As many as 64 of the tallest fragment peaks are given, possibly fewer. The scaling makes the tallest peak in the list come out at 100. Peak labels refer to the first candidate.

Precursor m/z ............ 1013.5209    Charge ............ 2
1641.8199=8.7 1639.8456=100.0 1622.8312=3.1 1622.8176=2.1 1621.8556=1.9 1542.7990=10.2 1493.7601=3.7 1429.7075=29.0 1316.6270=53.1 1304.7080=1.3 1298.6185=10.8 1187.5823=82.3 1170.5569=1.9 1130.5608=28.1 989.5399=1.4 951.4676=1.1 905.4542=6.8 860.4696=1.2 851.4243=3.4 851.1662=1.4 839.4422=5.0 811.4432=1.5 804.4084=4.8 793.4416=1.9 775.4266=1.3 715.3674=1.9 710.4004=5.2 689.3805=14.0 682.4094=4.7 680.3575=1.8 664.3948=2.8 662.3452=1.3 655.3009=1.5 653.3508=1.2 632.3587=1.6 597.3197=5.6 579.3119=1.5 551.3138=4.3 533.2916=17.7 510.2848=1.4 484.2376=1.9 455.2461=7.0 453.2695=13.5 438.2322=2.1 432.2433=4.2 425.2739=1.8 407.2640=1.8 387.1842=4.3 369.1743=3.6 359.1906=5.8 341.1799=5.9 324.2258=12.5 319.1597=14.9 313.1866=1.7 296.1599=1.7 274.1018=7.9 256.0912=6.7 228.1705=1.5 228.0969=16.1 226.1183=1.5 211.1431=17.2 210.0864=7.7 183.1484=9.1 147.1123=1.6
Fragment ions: y1 +K (147.1123); y3 +GD (319.1597); y4 +I (432.2433); y5 +T (533.2916); y6 +V (632.3587); y7 +G (689.3805); y8 +D (804.4084); y9 +T (905.4542); y11 +PQ (1130.5608); y12 +G (1187.5823); y13 +E (1316.6270); y14 +L (1429.7075); y14^2 (715.3674); y15 +L (1542.7990); y16 +P (1639.8456); b3 +GS[Formyl]T (274.1018); b4 +L (387.1842); b5 +P (484.2376); b6 +L (597.3197); b7 +L (710.4004); b8 +E (839.4422); b15 (1493.7601); y12-NH3 (1170.5569); y13-H2O (1298.6185); y16-H2O (1621.8556); y16-NH3 (1622.8312); b3-H2O (256.0912); b4-H2O (369.1743); b6-H2O (579.3119); a4 (359.1906); a7 (682.4094); LP-CO internal (183.1484); LP internal (211.1431); PQ internal (226.1183); LPL internal (324.2258); TLPL internal (425.2739); PLLE internal (453.2695)
Call: GS[Formyl]TLPLLEGPQTDGVTIGDK
Probability: 40%
Other possibilities: GST[Formyl]LPLLEGPQTDGVTIGDK (40%); [Formyl]-GSTLPLLEGPQTDGVTIGDK (5%)
The peaks do not settle the modification site.
Organism: Homo sapiens

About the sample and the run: This one is from Homo sapiens. Experimental condition: strain: LS174T; material: colon epithelial cell line. The digesting enzyme was trypsin. The spectra were recorded on Q Exactive. The software merged each recognised isotope cluster into one peak at charge 1.